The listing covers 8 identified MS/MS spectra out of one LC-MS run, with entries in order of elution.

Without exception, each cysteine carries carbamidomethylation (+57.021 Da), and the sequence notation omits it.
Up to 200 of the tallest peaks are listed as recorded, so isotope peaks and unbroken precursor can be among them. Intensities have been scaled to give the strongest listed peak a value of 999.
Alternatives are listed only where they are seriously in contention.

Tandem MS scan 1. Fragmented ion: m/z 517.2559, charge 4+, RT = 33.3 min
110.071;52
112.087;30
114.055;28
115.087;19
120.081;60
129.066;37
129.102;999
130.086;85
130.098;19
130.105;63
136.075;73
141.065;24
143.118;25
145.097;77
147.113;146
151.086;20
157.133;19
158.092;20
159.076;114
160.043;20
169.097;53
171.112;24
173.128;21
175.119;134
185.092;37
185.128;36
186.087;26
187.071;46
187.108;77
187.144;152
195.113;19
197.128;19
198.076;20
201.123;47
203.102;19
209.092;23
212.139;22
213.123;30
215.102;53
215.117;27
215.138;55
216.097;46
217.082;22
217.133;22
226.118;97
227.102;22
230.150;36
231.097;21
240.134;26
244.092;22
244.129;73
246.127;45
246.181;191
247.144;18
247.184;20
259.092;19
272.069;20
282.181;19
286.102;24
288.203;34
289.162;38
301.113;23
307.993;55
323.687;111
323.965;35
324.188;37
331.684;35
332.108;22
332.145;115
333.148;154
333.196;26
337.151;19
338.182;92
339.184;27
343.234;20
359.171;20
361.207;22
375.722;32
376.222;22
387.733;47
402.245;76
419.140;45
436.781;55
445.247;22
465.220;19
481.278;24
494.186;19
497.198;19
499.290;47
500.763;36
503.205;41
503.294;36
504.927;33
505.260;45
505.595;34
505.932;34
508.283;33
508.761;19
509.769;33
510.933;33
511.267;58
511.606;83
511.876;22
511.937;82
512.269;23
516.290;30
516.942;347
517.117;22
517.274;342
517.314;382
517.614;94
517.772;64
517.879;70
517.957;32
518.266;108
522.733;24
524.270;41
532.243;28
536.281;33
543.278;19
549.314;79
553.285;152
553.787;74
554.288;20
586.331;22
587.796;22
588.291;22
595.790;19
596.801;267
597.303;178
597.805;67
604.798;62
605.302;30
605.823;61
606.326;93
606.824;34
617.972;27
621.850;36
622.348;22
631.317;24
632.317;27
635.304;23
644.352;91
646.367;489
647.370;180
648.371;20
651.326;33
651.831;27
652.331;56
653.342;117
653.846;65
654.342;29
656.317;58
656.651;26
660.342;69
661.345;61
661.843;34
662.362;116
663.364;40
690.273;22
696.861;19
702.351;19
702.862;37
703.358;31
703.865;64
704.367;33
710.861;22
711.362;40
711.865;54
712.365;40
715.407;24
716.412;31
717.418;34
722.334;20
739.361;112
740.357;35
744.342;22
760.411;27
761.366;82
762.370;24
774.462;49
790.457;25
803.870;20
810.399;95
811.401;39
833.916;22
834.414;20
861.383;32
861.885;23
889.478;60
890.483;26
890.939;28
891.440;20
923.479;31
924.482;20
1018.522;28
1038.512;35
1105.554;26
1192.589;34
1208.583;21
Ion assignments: 129.10 (y1-H2O), 130.09 (y1-NH3), 130.11 (y1-H2O isotope), 136.08 (Imm-Y), 147.11 (y1), 187.11 (a2), 215.10 (b2), 246.18 (y2), 247.18 (y2 isotope), 361.21 (y3), 524.27 (y4), 617.97 (y16^3+), 632.32 (y11-NH3^2+), 635.30 (y5-NH3), 652.33 (y5), 656.32 (y17^3+), 656.65 (y17^3+ isotope), 722.33 (y6-NH3), 739.36 (y6), 740.36 (y6 isotope), 810.40 (y7), 811.40 (y7 isotope), 833.92 (y14^2+), 834.41 (y14^2+ isotope), 890.94 (y15^2+), 891.44 (y15^2+ isotope), 923.48 (y8), 924.48 (y8 isotope), 1038.51 (y9)
Putative peptide: VDANEEKNKDLASQYDVK, 0.99
Calculated monoisotopic mass: 2064.9964 Da
Source protein: Protein disulfide-isomerase (LOC100788687, I1KAB7)
Position in protein: 90-107

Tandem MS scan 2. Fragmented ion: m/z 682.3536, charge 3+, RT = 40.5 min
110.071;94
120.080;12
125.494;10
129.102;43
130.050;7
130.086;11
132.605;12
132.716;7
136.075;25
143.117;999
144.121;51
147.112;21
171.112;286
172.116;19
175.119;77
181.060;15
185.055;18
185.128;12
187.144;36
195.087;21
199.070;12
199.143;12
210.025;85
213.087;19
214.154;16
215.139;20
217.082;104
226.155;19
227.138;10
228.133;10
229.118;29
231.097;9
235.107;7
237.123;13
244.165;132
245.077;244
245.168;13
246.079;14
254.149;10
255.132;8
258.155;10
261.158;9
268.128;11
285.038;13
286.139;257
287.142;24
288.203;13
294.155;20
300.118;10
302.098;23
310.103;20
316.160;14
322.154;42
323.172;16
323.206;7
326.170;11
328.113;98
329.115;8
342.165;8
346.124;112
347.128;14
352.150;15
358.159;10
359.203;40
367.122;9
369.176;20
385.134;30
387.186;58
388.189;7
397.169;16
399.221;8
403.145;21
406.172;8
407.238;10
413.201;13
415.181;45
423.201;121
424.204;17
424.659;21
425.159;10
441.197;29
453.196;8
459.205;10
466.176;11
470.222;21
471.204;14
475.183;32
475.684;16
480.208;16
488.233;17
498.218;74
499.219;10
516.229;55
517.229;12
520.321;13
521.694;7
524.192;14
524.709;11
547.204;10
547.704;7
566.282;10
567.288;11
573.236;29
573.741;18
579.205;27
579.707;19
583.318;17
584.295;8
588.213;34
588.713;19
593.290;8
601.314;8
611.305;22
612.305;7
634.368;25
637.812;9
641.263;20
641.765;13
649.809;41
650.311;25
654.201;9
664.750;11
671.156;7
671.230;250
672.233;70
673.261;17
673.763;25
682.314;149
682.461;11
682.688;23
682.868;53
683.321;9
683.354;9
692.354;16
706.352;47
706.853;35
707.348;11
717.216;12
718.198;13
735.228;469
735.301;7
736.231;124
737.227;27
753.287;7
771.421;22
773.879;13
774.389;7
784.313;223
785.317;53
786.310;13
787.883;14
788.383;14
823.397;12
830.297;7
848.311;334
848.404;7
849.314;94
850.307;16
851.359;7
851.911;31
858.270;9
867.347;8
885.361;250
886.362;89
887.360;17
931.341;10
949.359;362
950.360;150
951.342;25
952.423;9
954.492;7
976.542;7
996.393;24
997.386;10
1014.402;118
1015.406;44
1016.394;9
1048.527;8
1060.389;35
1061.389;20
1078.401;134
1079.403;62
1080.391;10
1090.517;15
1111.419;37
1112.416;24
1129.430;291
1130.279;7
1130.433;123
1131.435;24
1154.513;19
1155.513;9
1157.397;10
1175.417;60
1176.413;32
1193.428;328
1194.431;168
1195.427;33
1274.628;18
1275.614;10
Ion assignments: 110.07 (Imm-H), 129.10 (y1-H2O), 130.09 (y1-NH3), 136.08 (Imm-Y), 147.11 (y1), 195.09 (b2), 226.16 (y2-H2O), 227.14 (y2-NH3), 244.17 (y2), 245.17 (y2 isotope), 294.16 (b3), 407.24 (b4), 520.32 (b5), 634.37 (b6), 637.81 (y12^2+), 649.81 (b12^2+), 650.31 (b12^2+ isotope), 706.35 (b13^2+), 706.85 (b13^2+ isotope), 771.42 (b7), 787.88 (b14^2+), 788.38 (b14^2+ isotope), 823.40 (b15^2+), 851.91 (b16^2+), 954.49 (y18^2+), 1048.53 (y10), 1274.63 (y12)
Putative peptide: HGVIINHPEGEDLYAGVPK, 0.90
Calculated monoisotopic mass: 2044.0378 Da

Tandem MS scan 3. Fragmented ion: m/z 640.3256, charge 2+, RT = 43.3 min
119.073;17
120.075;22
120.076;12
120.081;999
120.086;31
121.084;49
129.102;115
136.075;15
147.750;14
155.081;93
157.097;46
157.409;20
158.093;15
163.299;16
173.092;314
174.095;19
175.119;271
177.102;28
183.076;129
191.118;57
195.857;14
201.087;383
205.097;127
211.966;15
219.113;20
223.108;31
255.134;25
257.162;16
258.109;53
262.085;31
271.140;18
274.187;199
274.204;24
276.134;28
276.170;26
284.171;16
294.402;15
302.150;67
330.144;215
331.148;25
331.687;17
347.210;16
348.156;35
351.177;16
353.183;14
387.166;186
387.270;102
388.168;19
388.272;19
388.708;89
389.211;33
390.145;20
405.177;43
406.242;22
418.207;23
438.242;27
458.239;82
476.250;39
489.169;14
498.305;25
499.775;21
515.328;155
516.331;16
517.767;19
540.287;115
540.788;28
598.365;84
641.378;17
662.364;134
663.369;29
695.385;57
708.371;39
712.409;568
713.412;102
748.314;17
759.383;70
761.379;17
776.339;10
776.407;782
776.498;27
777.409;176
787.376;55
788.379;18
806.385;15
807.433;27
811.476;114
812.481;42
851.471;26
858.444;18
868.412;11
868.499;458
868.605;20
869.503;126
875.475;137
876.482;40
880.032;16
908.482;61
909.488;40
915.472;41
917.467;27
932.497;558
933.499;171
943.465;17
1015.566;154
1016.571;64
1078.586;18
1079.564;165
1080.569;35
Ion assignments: 120.08 (Imm-F), 121.08 (Imm-F isotope), 129.10 (internal GV-CO), 157.10 (internal GV), 158.09 (y1-NH3), 173.09 (a2), 174.10 (a2 isotope), 175.12 (y1), 177.10 (internal FG-CO), 183.08 (b2-H2O), 191.12 (internal AF-CO), 201.09 (b2), 205.10 (internal FG), 219.11 (internal AF), 257.16 (y2-NH3), 262.09 (internal NM[Oxidation]), 271.14 (internal GVN), 274.19 (y2), 276.13 (internal AFG), 330.14 (b3-H2O), 331.15 (b3-H2O isotope), 331.69 (y5^2+), 348.16 (b3), 387.17 (b4-H2O), 387.27 (y3), 388.17 (b4-H2O isotope), 388.27 (y3 isotope), 388.71 (y6^2+), 389.21 (y6^2+ isotope), 390.15 (internal NM[Oxidation]Q), 405.18 (b4), 406.24 (y7-CH4SO^2+), 418.21 (internal FGVN), 438.24 (y7^2+), 458.24 (y8-NH3^2+), 498.31 (y4-NH3), 515.33 (y4), 516.33 (y4 isotope), 540.29 (y9^2+), 540.79 (y9^2+ isotope), 598.37 (y5-CH4SO), 662.36 (y5), 663.37 (y5 isotope), 712.41 (y6-CH4SO), 713.41 (y6-CH4SO isotope), 759.38 (y6-NH3), 776.41 (y6), 777.41 (y6 isotope), 811.48 (y7-CH4SO), 812.48 (y7-CH4SO isotope), 858.44 (y7-NH3), 868.50 (y8-CH4SO), 869.50 (y8-CH4SO isotope), 875.48 (y7), 876.48 (y7 isotope), 915.47 (y8-NH3), 932.50 (y8), 933.50 (y8 isotope), 1015.57 (y9-CH4SO), 1016.57 (y9-CH4SO isotope), 1079.56 (y9), 1080.57 (y9 isotope)
Putative peptide: EAFGVNM[Oxidation]QIVR, 0.99
Calculated monoisotopic mass: 1278.6391 Da
Source protein: Glycinin G2 (GY2, P04405)
Position in protein: 228-238

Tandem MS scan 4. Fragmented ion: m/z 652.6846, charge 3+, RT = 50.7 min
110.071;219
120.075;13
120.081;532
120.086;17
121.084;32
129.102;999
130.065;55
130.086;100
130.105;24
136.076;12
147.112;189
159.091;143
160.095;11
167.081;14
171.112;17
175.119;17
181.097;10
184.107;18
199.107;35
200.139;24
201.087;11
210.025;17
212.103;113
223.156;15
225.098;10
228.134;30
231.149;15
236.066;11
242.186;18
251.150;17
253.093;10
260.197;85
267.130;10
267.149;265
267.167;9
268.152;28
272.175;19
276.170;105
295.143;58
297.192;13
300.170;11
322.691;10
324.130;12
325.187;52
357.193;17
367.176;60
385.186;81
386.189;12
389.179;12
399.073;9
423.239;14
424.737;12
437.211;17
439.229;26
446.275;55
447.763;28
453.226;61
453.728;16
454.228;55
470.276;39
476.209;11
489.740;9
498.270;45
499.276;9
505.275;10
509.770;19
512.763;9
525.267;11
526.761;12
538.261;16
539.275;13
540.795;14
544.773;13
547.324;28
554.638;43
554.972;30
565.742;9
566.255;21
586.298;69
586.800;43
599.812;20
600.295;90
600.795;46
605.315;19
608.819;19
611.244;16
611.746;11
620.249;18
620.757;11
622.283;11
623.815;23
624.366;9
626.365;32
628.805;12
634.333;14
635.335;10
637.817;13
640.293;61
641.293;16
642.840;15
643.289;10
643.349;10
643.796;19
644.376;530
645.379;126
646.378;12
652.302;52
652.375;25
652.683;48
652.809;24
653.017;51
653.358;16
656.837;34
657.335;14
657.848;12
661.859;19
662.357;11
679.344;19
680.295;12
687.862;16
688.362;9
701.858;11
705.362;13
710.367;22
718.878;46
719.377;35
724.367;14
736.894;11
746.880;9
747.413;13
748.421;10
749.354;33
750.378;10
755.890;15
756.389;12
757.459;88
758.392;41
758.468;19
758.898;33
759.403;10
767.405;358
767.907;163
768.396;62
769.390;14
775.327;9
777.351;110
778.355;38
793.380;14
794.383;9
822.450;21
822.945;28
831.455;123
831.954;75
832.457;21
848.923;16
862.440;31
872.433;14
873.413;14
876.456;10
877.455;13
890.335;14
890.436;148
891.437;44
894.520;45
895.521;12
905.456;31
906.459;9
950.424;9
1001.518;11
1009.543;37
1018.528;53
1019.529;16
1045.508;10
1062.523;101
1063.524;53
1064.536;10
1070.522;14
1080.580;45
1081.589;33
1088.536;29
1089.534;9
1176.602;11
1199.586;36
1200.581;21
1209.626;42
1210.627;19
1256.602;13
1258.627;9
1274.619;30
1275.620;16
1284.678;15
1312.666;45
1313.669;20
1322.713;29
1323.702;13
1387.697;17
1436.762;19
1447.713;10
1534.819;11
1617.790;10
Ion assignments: 110.07 (Imm-H), 120.08 (Imm-F), 121.08 (Imm-F isotope), 129.10 (y1-H2O), 130.09 (y1-NH3), 130.11 (y1-H2O isotope), 147.11 (y1), 159.09 (Imm-W), 160.10 (Imm-W isotope), 171.11 (internal PT-CO), 181.10 (internal PT-H2O), 184.11 (internal PN-CO), 199.11 (internal PT), 200.14 (internal NL-CO), 201.09 (internal EA), 212.10 (internal PN), 223.16 (internal HI-CO), 225.10 (internal DH-CO), 228.13 (internal NL), 242.19 (y2-H2O), 251.15 (internal HI), 253.09 (internal DH), 260.20 (y2), 267.15 (a2), 268.15 (a2 isotope), 272.18 (internal WL-CO), 276.17 (internal FK), 295.14 (b2), 300.17 (internal WL), 322.69 (y5^2+), 324.13 (internal ADH), 325.19 (internal PNL), 367.18 (internal PTW-H2O), 385.19 (internal PTW), 386.19 (internal PTW isotope), 423.24 (b3), 437.21 (internal ADHI), 446.28 (y3), 447.76 (y7^2+), 454.23 (internal PNLE), 498.27 (internal IPTW), 499.28 (internal IPTW isotope), 505.28 (y8^2+), 525.27 (internal PNLEA), 540.80 (y9^2+), 547.32 (y4), 554.64 (y14^3+), 554.97 (y14^3+ isotope), 600.30 (b10^2+), 600.80 (b10^2+ isotope), 605.32 (y10^2+), 626.37 (y5-H2O), 634.33 (b5), 635.34 (b5 isotope), 640.29 (internal PNLEAD), 641.29 (internal PNLEAD isotope), 644.38 (y5), 645.38 (y5 isotope), 646.38 (y5 2nd isotope), 652.68 (precursor^3+), 653.02 (precursor^3+ isotope), 656.84 (b11^2+), 657.34 (b11^2+ isotope), 661.86 (y11^2+), 662.36 (y11^2+ isotope), 705.36 (b12^2+), 710.37 (y12-NH3^2+), 718.88 (y12^2+), 719.38 (y12^2+ isotope), 746.88 (b13-H2O^2+), 747.41 (b6), 748.42 (b6 isotope), 755.89 (b13^2+), 756.39 (b13^2+ isotope), 757.46 (y6), 758.39 (y13-H2O^2+), 758.47 (y6 isotope), 758.90 (y13-H2O^2+ isotope), 759.40 (y13-H2O^2+ 2nd isotope), 767.41 (y13^2+), 767.91 (y13^2+ isotope), 822.45 (y14-H2O^2+), 822.95 (y14-NH3^2+), 831.46 (y14^2+), 831.95 (y14^2+ isotope), 832.46 (y14^2+ 2nd isotope), 848.92 (b14^2+), 876.46 (b7), 894.52 (y7), 895.52 (y7 isotope), 1009.54 (y8), 1062.52 (b9), 1063.52 (b9 isotope), 1064.54 (b9 2nd isotope), 1080.58 (y9), 1081.59 (y9 isotope), 1199.59 (b10), 1200.58 (b10 isotope), 1209.63 (y10), 1210.63 (y10 isotope), 1284.68 (a11), 1312.67 (b11), 1313.67 (b11 isotope), 1322.71 (y11), 1436.76 (y12)
Putative peptide: FFKPNLEADHIPTWLK, 0.99
Calculated monoisotopic mass: 1955.0305 Da

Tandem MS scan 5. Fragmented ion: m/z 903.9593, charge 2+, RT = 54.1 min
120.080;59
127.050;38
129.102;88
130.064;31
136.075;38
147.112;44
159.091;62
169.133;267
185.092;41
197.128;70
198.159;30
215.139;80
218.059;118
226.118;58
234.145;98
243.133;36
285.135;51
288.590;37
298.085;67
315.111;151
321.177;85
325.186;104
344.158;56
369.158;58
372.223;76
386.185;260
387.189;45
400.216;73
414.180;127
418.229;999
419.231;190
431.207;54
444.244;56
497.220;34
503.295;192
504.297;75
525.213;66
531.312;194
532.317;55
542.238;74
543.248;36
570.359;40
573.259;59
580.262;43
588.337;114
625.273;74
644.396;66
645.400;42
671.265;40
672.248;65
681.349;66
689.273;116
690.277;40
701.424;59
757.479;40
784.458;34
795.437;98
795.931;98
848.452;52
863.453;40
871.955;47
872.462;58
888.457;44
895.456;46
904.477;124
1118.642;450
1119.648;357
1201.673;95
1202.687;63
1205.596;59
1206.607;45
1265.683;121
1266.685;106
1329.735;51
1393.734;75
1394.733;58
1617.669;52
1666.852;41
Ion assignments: 129.10 (y1-H2O), 136.08 (Imm-Y), 147.11 (y1), 169.13 (internal PV-CO), 185.09 (internal PS), 197.13 (internal PV), 215.14 (internal TL), 218.06 (b2), 234.15 (y2), 315.11 (b3), 321.18 (y3), 325.19 (internal PVQ), 386.19 (a4), 387.19 (a4 isotope), 400.22 (y4-H2O), 414.18 (b4), 418.23 (y4), 419.23 (y4 isotope), 525.21 (b5-NH3), 531.31 (y5), 532.32 (y5 isotope), 542.24 (b5), 588.34 (internal PYTLL), 625.27 (b6-CH4SO), 644.40 (y6), 645.40 (y6 isotope), 671.27 (b6-H2O), 672.25 (b6-NH3), 689.27 (b6), 690.28 (b6 isotope), 701.42 (internal PYTLLL), 757.48 (y7), 795.44 (y14^2+), 871.96 (precursor-CH4SO^2+), 872.46 (precursor-CH4SO^2+ isotope), 1118.64 (y10), 1119.65 (y10 isotope), 1201.67 (y11-CH4SO), 1202.69 (y11-CH4SO isotope), 1265.68 (y11), 1266.69 (y11 isotope), 1329.74 (y12-CH4SO), 1393.73 (y12), 1394.73 (y12 isotope)
Putative peptide: CGPVQM[Oxidation]PYTLLLPSSK, 0.99
Calculated monoisotopic mass: 1805.9056 Da

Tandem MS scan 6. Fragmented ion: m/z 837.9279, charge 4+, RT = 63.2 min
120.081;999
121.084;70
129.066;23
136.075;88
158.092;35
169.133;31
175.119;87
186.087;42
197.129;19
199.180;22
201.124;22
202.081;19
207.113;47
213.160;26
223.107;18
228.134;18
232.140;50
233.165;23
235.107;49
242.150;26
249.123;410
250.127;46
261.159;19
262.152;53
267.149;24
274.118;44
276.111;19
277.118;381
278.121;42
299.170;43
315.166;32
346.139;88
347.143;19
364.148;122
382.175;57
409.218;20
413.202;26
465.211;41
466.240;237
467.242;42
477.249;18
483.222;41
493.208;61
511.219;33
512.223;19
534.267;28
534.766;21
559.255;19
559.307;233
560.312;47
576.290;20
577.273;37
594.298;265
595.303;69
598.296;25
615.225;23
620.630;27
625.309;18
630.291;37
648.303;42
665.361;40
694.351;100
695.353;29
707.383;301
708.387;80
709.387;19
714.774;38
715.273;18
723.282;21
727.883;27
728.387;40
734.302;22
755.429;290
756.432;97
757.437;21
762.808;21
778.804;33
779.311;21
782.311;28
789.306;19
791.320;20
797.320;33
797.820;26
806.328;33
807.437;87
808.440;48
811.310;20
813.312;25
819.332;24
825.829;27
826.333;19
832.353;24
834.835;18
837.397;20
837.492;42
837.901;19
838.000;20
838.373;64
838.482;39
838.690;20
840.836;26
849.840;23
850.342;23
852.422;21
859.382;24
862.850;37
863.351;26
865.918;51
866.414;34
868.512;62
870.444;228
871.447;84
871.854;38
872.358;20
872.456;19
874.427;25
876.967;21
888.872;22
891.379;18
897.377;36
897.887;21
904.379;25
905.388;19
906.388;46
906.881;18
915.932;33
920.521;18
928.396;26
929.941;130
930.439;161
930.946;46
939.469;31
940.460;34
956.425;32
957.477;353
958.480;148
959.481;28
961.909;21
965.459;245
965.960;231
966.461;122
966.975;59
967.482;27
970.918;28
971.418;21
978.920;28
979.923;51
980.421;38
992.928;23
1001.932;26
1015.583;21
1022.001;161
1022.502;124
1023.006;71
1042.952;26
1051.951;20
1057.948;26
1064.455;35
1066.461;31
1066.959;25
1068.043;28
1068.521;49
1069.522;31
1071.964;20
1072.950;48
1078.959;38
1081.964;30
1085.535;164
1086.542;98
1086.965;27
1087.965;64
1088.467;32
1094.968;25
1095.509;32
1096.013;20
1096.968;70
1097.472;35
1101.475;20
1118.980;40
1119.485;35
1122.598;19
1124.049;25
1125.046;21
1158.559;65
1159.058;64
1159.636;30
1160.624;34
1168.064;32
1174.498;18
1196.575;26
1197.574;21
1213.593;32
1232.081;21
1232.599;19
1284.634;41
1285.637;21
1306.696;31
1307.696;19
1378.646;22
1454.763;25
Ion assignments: 120.08 (Imm-F), 121.08 (Imm-F isotope), 213.16 (b2), 299.17 (internal LGQ), 413.20 (internal DPIS), 559.31 (y5), 560.31 (y5 isotope), 665.36 (b6), 755.43 (y7), 756.43 (y7 isotope), 757.44 (y7 2nd isotope), 865.92 (b16^2+), 866.41 (b16^2+ isotope), 868.51 (y8), 929.94 (b17^2+), 930.44 (b17^2+ isotope), 930.95 (b17^2+ 2nd isotope), 965.46 (b18^2+), 965.96 (b18^2+ isotope), 966.46 (b18^2+ 2nd isotope), 1015.58 (y9), 1022.00 (b19^2+), 1022.50 (b19^2+ isotope), 1023.01 (b19^2+ 2nd isotope), 1124.05 (b21^2+), 1158.56 (b22-H2O^2+), 1159.06 (b22-H2O^2+ isotope), 1159.64 (y11), 1232.08 (b23-H2O^2+), 1306.70 (y12), 1307.70 (y12 isotope)
Putative peptide: LVTVHDPISCEHGDLGQALFGSFLPVPSLDK, 0.90
Calculated monoisotopic mass: 3347.6860 Da

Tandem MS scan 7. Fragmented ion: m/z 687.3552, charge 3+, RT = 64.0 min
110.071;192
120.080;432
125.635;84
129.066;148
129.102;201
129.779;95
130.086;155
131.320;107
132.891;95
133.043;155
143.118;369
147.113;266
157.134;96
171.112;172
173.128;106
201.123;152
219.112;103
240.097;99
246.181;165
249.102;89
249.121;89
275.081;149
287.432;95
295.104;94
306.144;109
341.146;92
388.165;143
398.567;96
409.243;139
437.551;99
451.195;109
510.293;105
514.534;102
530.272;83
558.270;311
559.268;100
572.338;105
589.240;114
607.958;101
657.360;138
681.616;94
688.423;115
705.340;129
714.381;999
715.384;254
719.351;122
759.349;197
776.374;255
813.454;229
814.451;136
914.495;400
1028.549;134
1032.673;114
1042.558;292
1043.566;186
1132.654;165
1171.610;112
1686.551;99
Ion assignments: 120.08 (Imm-F), 129.07 (internal GA), 129.10 (y1-H2O), 130.09 (y1-NH3), 133.04 (Imm-C(cam)), 143.12 (a2), 147.11 (y1), 171.11 (b2), 173.13 (internal TV-CO), 201.12 (internal TV), 219.11 (internal FA), 246.18 (y2), 249.12 (internal FT), 275.08 (internal CN), 306.14 (internal GFT), 388.17 (internal CNL), 409.24 (y3), 510.29 (y4), 530.27 (a5), 558.27 (b5), 657.36 (y5), 705.34 (b6), 714.38 (y6), 715.38 (y6 isotope), 759.35 (b7-NH3), 776.37 (b7), 813.45 (y7), 814.45 (y7 isotope), 914.50 (y8), 1042.56 (y10), 1043.57 (y10 isotope)
Putative peptide: AVCNLFALEGATVGFTYVK, 0.99
Calculated monoisotopic mass: 2059.0448 Da

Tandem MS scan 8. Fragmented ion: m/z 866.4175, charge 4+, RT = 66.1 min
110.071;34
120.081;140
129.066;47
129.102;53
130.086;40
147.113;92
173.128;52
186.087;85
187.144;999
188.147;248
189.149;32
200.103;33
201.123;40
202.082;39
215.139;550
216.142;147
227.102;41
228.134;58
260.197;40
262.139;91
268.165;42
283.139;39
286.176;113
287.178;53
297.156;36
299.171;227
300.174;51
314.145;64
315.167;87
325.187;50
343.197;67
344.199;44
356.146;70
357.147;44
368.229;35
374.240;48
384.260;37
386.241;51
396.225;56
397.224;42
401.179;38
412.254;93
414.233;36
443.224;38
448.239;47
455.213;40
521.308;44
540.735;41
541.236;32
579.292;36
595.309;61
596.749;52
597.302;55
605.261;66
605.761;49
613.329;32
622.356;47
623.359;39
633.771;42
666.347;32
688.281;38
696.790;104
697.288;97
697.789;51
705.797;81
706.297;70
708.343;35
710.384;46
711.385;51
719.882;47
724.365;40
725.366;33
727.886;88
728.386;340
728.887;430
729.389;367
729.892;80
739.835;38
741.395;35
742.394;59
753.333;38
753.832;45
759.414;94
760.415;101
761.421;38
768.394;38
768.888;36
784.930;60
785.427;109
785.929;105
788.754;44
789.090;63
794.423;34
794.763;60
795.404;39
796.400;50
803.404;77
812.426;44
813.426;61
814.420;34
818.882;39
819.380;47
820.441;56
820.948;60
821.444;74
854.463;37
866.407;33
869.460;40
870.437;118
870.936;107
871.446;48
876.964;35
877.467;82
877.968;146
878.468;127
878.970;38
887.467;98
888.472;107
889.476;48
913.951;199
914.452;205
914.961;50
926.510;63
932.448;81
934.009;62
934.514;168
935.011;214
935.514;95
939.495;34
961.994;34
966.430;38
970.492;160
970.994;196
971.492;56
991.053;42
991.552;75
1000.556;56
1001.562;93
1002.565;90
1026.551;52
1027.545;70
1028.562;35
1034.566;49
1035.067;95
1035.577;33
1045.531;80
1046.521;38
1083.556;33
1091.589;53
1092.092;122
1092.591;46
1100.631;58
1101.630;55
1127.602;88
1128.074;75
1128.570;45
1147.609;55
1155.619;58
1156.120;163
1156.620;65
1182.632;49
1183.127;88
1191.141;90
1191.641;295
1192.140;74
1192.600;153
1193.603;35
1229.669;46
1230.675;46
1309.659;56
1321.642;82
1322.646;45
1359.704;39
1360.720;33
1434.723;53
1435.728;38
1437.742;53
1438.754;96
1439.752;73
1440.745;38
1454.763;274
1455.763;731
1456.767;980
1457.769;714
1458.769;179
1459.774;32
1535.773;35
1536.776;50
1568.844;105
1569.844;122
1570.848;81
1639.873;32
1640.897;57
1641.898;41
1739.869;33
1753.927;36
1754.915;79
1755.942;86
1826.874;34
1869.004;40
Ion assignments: 110.07 (Imm-H), 120.08 (Imm-F), 129.10 (y1-H2O), 130.09 (y1-NH3), 147.11 (y1), 262.14 (y2), 343.20 (y3-H2O), 448.24 (y4), 540.74 (b9^2+), 541.24 (b9^2+ isotope), 595.31 (y5), 596.75 (b10-NH3^2+), 605.26 (b10^2+), 605.76 (b10^2+ isotope), 633.77 (b11^2+), 666.35 (y6), 696.79 (b13-H2O^2+), 697.29 (b13-H2O^2+ isotope), 697.79 (b13-H2O^2+ 2nd isotope), 705.80 (b13^2+), 706.30 (b13^2+ isotope), 708.34 (b6), 753.33 (b14-H2O^2+), 753.83 (b14-NH3^2+), 768.39 (y13^2+), 803.40 (y7), 818.88 (b15^2+), 819.38 (b7-H2O), 870.44 (y15^2+), 870.94 (y15^2+ isotope), 913.95 (y16^2+), 914.45 (y16^2+ isotope), 914.96 (y16^2+ 2nd isotope), 932.45 (y8), 966.43 (b8), 970.49 (y17^2+), 970.99 (y17^2+ isotope), 971.49 (y17^2+ 2nd isotope), 1045.53 (y9), 1192.60 (y10), 1193.60 (y10 isotope), 1321.64 (y11), 1322.65 (y11 isotope), 1434.72 (y12), 1435.73 (y12 isotope), 1535.77 (y13), 1536.78 (y13 isotope), 1739.87 (y15)
Putative peptide: GKHQQEEENEGGSILSGFTLEFLEHAFSVDK, 0.99
Calculated monoisotopic mass: 3461.6375 Da
Source protein: Glycinin G1 (GY1, P04776)
Position in protein: 207-237

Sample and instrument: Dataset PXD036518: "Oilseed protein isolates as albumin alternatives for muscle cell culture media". Alkaline extraction (pH 12.5), acid precipitation (pH 4.5), resolubilization at pH 7.2, 3 kDa ultrafiltration; DTT/IAA, S-trap trypsin digestion; nanoLC C18 100-min gradient, Orbitrap Exploris 480 DDA. Protein cleavage by trypsin. Acquired on Orbitrap Exploris 480 with HCD.